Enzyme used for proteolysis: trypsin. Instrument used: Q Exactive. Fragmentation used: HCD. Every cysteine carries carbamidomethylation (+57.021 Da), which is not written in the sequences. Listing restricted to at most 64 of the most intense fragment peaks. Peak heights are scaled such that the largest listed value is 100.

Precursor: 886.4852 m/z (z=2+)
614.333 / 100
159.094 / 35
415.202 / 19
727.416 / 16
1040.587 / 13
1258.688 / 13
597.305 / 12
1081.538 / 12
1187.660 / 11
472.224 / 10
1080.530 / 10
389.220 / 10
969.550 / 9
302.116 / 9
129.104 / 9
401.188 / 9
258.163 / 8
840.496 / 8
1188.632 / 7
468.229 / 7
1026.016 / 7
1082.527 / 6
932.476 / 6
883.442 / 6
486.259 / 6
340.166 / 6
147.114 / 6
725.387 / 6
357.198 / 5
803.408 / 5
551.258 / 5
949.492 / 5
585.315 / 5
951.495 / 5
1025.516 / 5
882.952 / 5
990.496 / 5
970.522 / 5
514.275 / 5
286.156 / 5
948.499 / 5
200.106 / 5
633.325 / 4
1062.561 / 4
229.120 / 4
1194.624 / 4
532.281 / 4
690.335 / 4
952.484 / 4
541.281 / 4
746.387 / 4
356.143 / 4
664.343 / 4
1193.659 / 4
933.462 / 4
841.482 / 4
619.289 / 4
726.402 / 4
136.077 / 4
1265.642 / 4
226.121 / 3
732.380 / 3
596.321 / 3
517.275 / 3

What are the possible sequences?
IDWVAFAEIIPQNQK [near certain]

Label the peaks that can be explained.
147.114 = y(1), 389.220 = y(3), 517.275 = y(4), 614.333 = y(5), 727.416 = y(6), 840.496 = y(7), 969.550 = y(8), 1040.587 = y(9), 1187.660 = y(10), 1258.688 = y(11), 229.120 = b(2), 415.202 = b(3), 514.275 = b(4), 732.380 = b(6), 803.408 = b(7), 932.476 = b(8), 129.104 = y(1)-H2O, 597.305 = y(5)-NH3, 585.315 = y(10)-H2O++, 226.121 = int(PQ), 258.163 = int(WV-CO), 286.156 = int(WV), 302.116 = int(DW), 340.166 = int(PQN), 357.198 = int(WVA), 401.188 = int(DWV), 472.224 = int(DWVA), 159.094 = immonium W

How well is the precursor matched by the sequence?
The calculated m/z comes out at 886.4725, for an error of +14.3 ppm.

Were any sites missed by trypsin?
No site was missed.

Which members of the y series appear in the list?
y1, y3, y4, y5, y6, y7, y8, y9, y10 and y11.

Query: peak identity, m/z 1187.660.
The annotation at m/z 1187.660 is y(10), which stands for the last 10 residues (FAEIIPQNQK), charge 1+.